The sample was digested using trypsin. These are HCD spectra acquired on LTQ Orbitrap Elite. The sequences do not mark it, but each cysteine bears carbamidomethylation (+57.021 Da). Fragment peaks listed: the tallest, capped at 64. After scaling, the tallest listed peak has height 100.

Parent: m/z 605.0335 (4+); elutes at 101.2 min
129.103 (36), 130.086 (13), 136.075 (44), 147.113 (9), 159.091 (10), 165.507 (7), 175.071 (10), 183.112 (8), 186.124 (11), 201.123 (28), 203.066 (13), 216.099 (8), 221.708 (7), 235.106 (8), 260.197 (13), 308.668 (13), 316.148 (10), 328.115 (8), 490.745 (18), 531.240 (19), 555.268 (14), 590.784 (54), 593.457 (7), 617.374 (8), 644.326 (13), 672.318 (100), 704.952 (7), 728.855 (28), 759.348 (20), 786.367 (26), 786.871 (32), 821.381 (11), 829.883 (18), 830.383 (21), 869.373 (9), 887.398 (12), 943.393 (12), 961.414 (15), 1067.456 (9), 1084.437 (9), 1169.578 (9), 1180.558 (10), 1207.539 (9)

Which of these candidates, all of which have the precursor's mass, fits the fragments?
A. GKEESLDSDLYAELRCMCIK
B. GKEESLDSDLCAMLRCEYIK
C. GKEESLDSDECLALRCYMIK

Option A.

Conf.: very high
Peaks accounted for: y1-H2O 129.103, y1-NH3 130.086, imm. Y 136.075, y1 147.113, internal DS-CO 175.071, internal SL-H2O 183.112, b2 186.124, internal SL 201.123, internal DS 203.066, internal YA 235.106, y2 260.197, internal SLD 316.148, y7(2+) 490.745, b5 531.240, y8(2+) 555.268, y9(2+) 590.784, b6 644.326, y10(2+) 672.318, y11(2+) 728.855, b7 759.348, y12(2+) 786.367, y12(2+) M+1 786.871, y13-NH3(2+) 821.381, y13(2+) 829.883, y13(2+) M+1 830.383, y14(2+) 887.398, b9-H2O 943.393, b9 961.414, y9 1180.558